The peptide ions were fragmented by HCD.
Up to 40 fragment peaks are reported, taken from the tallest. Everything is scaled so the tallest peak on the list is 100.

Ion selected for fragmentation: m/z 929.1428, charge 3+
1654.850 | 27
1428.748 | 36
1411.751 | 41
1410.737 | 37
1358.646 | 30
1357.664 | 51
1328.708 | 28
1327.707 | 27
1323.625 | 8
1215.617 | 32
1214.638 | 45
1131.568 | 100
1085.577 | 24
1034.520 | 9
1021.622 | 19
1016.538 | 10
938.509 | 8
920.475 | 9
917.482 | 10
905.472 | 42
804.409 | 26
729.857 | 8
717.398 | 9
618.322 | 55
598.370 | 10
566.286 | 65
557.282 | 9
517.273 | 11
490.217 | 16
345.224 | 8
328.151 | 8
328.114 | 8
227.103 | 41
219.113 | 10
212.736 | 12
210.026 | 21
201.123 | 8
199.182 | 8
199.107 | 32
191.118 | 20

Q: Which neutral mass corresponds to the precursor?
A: Take the m/z, subtract 1.00728, multiply what remains by 3, and you get 2784.407 Da.

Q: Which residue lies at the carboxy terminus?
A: Residue: alanine (A).

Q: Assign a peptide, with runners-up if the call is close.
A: AFLGALLDHFEITPEPETSVTGDRVA
Probability correct: 99%
Other possibilities: none

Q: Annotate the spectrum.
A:
191.118 a2+
199.107 int(TP)
201.123 int(VT)
219.113 b2+
227.103 int(PE)
328.151 int(TPE)
345.224 y3+
517.273 y5+
557.282 y11-H2O++
566.286 y11++
618.322 y6+
717.398 y7+
729.857 y14++
905.472 y9+
938.509 b9+
1034.520 y10+
1085.577 b10+
1131.568 y11+
1214.638 b11+
1327.707 b12+
1328.708 b12+ isotope
1357.664 y13+
1410.737 b13-H2O+
1411.751 b13-H2O+ isotope
1428.748 b13+
1654.850 b15+

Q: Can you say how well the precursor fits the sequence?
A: Theory gives m/z 929.1396; the error is then +3.4 ppm.

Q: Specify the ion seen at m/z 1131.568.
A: That peak, m/z 1131.568, is y11+: the last 11 residues (PETSVTGDRVA), charge 1+.

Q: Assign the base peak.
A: m/z 1131.568 is due to y11+, that is, the last 11 residues (PETSVTGDRVA), charge 1+.

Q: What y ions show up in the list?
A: y3, y5, y6, y7, y9, y10, y11, y13 and y14.